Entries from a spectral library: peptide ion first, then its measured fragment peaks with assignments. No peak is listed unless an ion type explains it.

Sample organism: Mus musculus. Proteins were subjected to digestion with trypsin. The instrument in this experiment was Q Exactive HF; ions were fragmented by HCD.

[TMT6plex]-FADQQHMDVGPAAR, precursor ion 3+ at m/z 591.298
563.303 999 <b3>
570.336 696 <y6>
230.170 488 <tag ion>
175.119 418 <y1>
691.361 372 <b4>
819.420 332 <b5>
685.362 292 <y7>
816.404 269 <y8>
471.267 259 <y5>
448.275 230 <b2>
377.238 203 <b1>
454.241 156 <y5-17>
120.081 142 <imm F>
158.092 141 <y1-17>
663.365 127 <a4>
226.118 124 <internal GPA>
397.219 121 <y4-17>
791.426 119 <a5>
953.461 103 <y9>
155.081 99 <internal GP>
384.134 97 <internal HMD>
229.130 86 <y2-17>
349.244 84 <a1>
269.107 82 <internal HM>
297.155 73 <internal GPAA>
240.134 71 <internal PAA>
414.246 67 <y4>
246.156 63 <y2>
169.097 61 <internal PA>
141.102 32 <internal PA-28>
420.280 30 <a2>
244.093 29 <internal DQ>
187.072 26 <internal AD>
553.308 25 <y6-17>
Estimated probability: 99%

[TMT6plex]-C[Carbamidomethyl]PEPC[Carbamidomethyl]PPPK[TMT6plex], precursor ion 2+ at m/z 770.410
230.170 999 <tag ion>
667.435 923 <y4>
390.201 753 <b1>
570.382 658 <y3>
362.206 621 <a1>
473.329 548 <y2>
616.297 428 <b3>
376.276 389 <y1>
258.091 245 <internal PC[Carbamidomethyl]>
588.302 244 <a3>
230.096 205 <internal PC[Carbamidomethyl]-28>
845.386 181 <a5>
873.381 151 <b5>
227.103 123 <internal PE>
324.156 92 <internal PEP>
924.520 69 <y6>
133.043 65 <imm C(cam)>
387.133 62 <internal EPC[Carbamidomethyl]>
167.118 55 <internal PP-28>
195.113 52 <internal PP>
334.221 51 <y4^2>
199.108 51 <internal PE-28>
581.239 50 <internal PEPC[Carbamidomethyl]P>
369.123 48 <internal EPC[Carbamidomethyl]-18>
484.186 45 <internal PEPC[Carbamidomethyl]>
487.254 45 <b2>
827.465 35 <y5>
713.350 35 <b4>
649.424 18 <y4-18>
Estimated probability: 99%